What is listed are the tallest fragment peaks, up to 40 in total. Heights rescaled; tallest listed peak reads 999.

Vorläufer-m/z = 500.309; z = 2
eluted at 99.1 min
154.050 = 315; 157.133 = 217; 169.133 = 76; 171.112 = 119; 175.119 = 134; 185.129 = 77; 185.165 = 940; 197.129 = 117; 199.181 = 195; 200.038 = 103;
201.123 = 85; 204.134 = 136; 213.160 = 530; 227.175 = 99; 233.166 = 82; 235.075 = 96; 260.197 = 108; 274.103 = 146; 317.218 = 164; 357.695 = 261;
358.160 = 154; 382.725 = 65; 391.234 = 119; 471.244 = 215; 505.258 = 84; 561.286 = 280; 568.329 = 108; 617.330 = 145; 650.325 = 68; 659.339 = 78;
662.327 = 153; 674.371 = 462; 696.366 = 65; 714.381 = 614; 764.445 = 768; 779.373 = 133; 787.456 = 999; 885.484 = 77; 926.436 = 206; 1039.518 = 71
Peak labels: y(2) +GK at 204.13; y(3) +I at 317.22; y(5) +DE at 561.29; y(6) +I at 674.37; y(7) +I at 787.46; b(2) +VI at 213.16; a(2) at 185.17; int IDE at 358.16; int IIDE at 471.24
Top hit: VIIIDEIGK
Assignment confidence: 0.99
Theoretical neutral mass: 998.6012 Da
Explained intensity: 44%
Bonds covered: 5 of 8
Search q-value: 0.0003
From protein: Nucleoside-triphosphatase THEP1 (aq_1292, O67322)

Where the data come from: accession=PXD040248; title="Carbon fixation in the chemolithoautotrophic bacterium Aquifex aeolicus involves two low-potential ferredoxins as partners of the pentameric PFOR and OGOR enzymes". Derived from Aquifex aeolicus. Sample details: strain: VF5; material: cells; medium: SME mineral medium with H2/CO2 and thiosulfate; time: late exponential phase; extract: soluble fraction. Proteolysis: trypsin. The mass spectrometer used was Q Exactive, with HCD as the fragmentation method.